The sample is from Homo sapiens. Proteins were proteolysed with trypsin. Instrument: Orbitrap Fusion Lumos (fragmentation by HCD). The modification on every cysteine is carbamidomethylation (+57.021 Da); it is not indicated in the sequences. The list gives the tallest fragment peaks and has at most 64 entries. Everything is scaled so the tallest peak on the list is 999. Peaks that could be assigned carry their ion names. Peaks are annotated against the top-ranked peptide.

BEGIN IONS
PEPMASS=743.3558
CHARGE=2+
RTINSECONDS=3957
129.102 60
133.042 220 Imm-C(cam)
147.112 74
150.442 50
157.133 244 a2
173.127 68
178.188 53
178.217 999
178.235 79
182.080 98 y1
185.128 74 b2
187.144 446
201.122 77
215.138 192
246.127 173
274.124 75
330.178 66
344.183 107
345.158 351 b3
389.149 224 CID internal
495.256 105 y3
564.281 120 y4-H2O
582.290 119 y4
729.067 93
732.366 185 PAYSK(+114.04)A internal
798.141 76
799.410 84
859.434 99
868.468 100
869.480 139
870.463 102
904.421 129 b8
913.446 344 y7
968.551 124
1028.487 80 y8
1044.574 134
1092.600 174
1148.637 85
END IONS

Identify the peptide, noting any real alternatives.
- AICIDPAYSK(+114.04)AY - 99%

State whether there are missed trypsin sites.
No missed sites.

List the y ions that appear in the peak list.
y1, y3, y4, y7 and y8.

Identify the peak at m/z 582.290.
m/z 582.290, ion y4, the last 4 residues (SKAY), charge 1+.

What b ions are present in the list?
b2, b3 and b8.